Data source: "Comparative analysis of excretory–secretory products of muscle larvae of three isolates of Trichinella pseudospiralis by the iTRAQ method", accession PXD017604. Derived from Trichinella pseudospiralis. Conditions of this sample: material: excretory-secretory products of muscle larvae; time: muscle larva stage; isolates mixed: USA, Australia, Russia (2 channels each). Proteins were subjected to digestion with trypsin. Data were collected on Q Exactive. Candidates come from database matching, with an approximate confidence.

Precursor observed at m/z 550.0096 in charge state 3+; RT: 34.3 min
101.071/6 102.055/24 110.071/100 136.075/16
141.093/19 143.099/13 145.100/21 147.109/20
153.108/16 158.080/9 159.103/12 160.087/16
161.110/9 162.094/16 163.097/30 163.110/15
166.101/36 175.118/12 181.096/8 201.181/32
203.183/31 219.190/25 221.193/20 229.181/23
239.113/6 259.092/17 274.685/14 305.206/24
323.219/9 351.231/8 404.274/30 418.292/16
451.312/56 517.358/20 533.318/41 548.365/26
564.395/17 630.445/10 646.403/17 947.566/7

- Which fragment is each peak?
  Imm-E 102.055; Imm-H 110.071; cleaved tag 305.206; y3++ 351.231; b1 404.274; y1 451.312; b2 517.358; y2 564.395; b3 630.445; b6 947.566

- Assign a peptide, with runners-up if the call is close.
  (+304.21)-VLISETHLK(+304.21)
ID confidence: 99%